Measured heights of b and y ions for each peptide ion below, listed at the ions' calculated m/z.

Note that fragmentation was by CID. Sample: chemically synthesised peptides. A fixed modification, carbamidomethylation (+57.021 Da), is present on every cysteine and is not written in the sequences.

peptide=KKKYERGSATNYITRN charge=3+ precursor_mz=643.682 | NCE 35
```
252.150 1 y4++
257.197 6 b2
289.162 1 y2
333.682 1 y5++
339.203 1 b5++
385.292 2 b3
390.210 6 y3
417.253 27 b6++
441.227 2 y7++
445.764 5 b7++
476.746 3 y8++
489.280 17 b8++
503.294 6 y4
520.262 2 y9++
524.799 6 b9++
548.355 100 b4
548.773 100 y10++
575.322 5 b10++
632.344 999 b11++
666.357 5 y5
677.398 2 b5
691.345 154 y12++
713.875 8 b12++
770.418 7 b13++
772.876 43 y13++
780.400 7 y6
836.924 164 y14++
881.448 27 y7
890.521 198 b7
952.485 2 y8
977.553 19 b8
1039.517 1 y9
1048.590 2 b9
1096.538 11 y10
1149.637 1 b10
1252.639 1 y11
1263.680 1 b11
```

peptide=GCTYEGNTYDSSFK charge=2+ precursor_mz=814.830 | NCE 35
```
294.181 30 y2
319.107 50 b3
381.213 60 y3
424.195 1 y7++
468.245 158 y4
481.217 1 y8++
482.170 51 b4
583.272 258 y5
611.213 128 b5
655.780 40 y11++
668.234 41 b6
706.304 301 y12++
746.336 258 y6
782.277 44 b7
786.320 35 y13++
847.383 251 y7
883.325 52 b8
961.426 159 y8
1018.448 999 y9
1046.388 50 b9
1147.490 642 y10
1161.415 135 b10
1248.447 39 b11
1310.554 308 y11
1335.479 28 b12
1411.601 197 y12
1482.548 40 b13
```

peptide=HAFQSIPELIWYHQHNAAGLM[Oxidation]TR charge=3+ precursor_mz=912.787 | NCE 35
```
276.167 10 y2
286.135 3 b5++
297.157 8 y5++
356.172 36 b3
368.195 4 y7++
391.203 11 b7++
423.202 22 y3
425.216 14 y8++
484.230 49 b4
512.267 6 b9++
536.286 21 y4
568.809 13 b10++
571.262 44 b5
593.308 31 y5
626.304 49 y11++
664.345 37 y6
684.346 150 b6
707.836 66 y12++
735.382 48 y7
743.380 20 b12++
781.399 33 b7
800.875 72 y13++
811.909 64 b13++
849.425 145 y8
857.418 67 y14++
875.939 177 b14++
944.468 79 b15++
978.481 25 y16++
986.484 113 y9
1001.490 40 b16++
1023.526 29 b9
1027.007 426 y17++
1072.527 54 b18++
1083.549 186 y18++
1101.037 22 b19++
1114.542 93 y10
1127.065 251 y19++
1136.610 63 b10
1157.579 40 b20++
1191.095 143 y20++
1231.097 30 b21++
1251.601 46 y11
1264.629 999 y21++
1281.621 32 b22++
1300.147 126 y22++
1322.689 35 b11
1414.664 52 y12
1485.753 44 b12
1600.744 26 y13
1622.811 2 b13
1713.828 5 y14
1826.912 2 y15
```

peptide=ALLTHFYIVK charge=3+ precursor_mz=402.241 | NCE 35
```
147.113 10 y1
180.136 1 y3++
185.128 361 b2
246.181 5 y2
268.663 6 b5++
298.213 34 b3
335.202 13 y5++
342.197 5 b6++
359.265 15 y3
403.732 11 y6++
423.729 4 b7++
454.255 400 y7++
480.271 10 b8++
510.797 999 y8++
522.329 12 y4
536.319 6 b5
567.340 139 y9++
669.397 20 y5
683.388 1 b6
806.456 12 y6
846.451 2 b7
907.504 1 y7
959.535 2 b8
```

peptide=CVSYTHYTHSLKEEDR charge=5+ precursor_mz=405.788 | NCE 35
```
145.577 2 y2++
175.119 79 y1
210.098 3 y3++
226.114 7 y5+++
260.106 125 b2
274.619 17 y4++
290.146 86 y2
292.819 79 y7+++
338.505 157 y8+++
338.667 157 y5++
347.138 57 b3
374.658 334 b6++
383.831 296 b9+++
395.209 615 y6++
412.842 15 b10+++
419.188 58 y3
426.542 234 y10+++
438.725 749 y7++
450.536 21 b11+++
456.189 41 b7++
472.229 775 y11+++
493.235 79 b12+++
505.911 999 y12+++
507.254 204 y8++
510.202 45 b4
536.249 8 b13+++
548.231 108 y4
557.778 67 y9++
560.266 208 y13+++
575.243 53 b9++
579.263 15 b14+++
589.276 437 y14+++
611.249 18 b5
617.605 9 b15+++
622.299 8 y15+++
639.310 130 y10++
675.301 12 b11++
676.326 52 y5
707.839 20 y11++
739.348 11 b12++
748.308 5 b6
758.363 18 y12++
789.410 2 y6
876.442 2 y7
1012.419 4 b8
```

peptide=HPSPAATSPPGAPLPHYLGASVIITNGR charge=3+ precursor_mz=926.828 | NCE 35
```
322.151 88 b3
331.666 9 b7++
337.203 23 y6++
430.253 14 y8++
447.231 39 y4
472.235 160 b10++
490.241 10 b5
560.315 168 y5
561.278 64 b6
584.791 50 b13++
632.356 21 y12++
641.333 9 b14++
662.326 63 b7
673.399 171 y6
689.859 91 b15++
749.358 639 b8
749.412 639 y14++
758.389 16 b16++
772.468 110 y7
846.410 222 b9
854.481 136 y16++
859.500 153 y8
896.462 592 b18++
918.510 208 y18++
943.463 16 b10
960.492 25 b20++
987.558 201 y10
1004.008 64 b21++
1053.542 74 b22++
1071.522 65 b12
1100.642 250 y11
1110.084 130 b23++
1145.121 137 y23++
1180.640 76 y24++
1263.706 999 y12
1274.171 408 b26++
1281.659 71 b14
1302.682 36 b27++
1321.208 24 y27++
1378.711 51 b15
1400.765 73 y13
1497.817 99 y14
1610.901 49 y15
1707.954 160 y16
```

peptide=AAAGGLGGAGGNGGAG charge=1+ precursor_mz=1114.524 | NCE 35
```
328.162 7 b5
375.162 9 y5
432.184 13 y6
441.246 24 b6
489.205 101 y7
498.267 20 b7
555.289 69 b8
560.242 126 y8
617.264 285 y9
626.326 295 b9
674.285 783 y10
683.347 111 b10
740.369 110 b11
787.369 190 y11
844.391 316 y12
854.411 558 b12
901.412 929 y13
911.433 248 b13
968.454 245 b14
972.449 999 y14
1039.492 894 b15
1043.486 42 y15
```

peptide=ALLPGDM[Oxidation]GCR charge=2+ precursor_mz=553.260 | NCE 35
```
175.119 3 y1
185.128 51 b2
298.213 103 b3
335.150 2 y2
356.131 1 y6++
392.171 4 y3
395.265 7 b4
404.657 999 y7++
461.199 320 y8++
517.742 9 y9++
539.206 15 y4
567.314 4 b6
654.233 6 y5
711.255 21 y6
714.349 9 b7
771.371 2 b8
808.308 491 y7
921.392 19 y8
931.401 5 b9
```

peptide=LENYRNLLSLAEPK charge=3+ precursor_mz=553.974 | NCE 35
```
187.108 3 y3++
222.626 1 y4++
243.134 97 b2
244.166 118 y2
279.168 10 y5++
322.684 33 y6++
338.674 10 b5++
357.177 17 b3
373.208 39 y3
379.226 26 y7++
395.696 27 b6++
435.768 26 y8++
444.245 274 y4
452.238 167 b7++
508.780 484 b8++
520.240 13 b4
557.329 6 y5
570.840 26 y10++
608.838 40 b10++
644.356 999 b11++
644.361 999 y6
652.372 73 y11++
676.341 58 b5
708.878 94 b12++
709.394 761 y12++
757.404 204 b13++
757.445 204 y7
773.915 77 y13++
790.384 35 b6
870.529 8 y8
903.468 109 b7
984.572 5 y9
1016.552 37 b8
1103.584 16 b9
1216.668 1 b10
1287.706 1 b11
```

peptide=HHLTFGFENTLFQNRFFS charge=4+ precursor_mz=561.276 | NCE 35
```
245.132 39 b4++
253.118 161 y2
275.125 18 b2
318.666 25 b5++
335.669 13 y5++
347.177 55 b6++
388.209 10 b3
395.521 89 b10+++
399.698 54 y6++
400.187 77 y3
420.711 90 b7++
482.238 378 b12+++
485.233 90 b8++
489.257 53 b4
529.775 107 y8++
542.254 93 b9++
556.288 33 y4
580.298 33 y9++
592.778 418 b10++
636.325 51 b5
637.320 30 y10++
649.320 999 b11++
663.995 843 b16+++
670.331 172 y5
693.347 102 b6
701.841 38 y11++
702.346 38 y17+++
722.854 201 b12++
775.375 44 y12++
786.883 75 b13++
798.389 210 y6
803.886 39 y13++
840.415 48 b7
843.905 21 b14++
877.420 29 y14++
927.944 39 y15++
945.458 280 y7
969.458 9 b8
984.486 5 y16++
1058.542 7 y8
1083.501 1 b9
1184.548 2 b10
1297.632 3 b11
1444.701 1 b12
```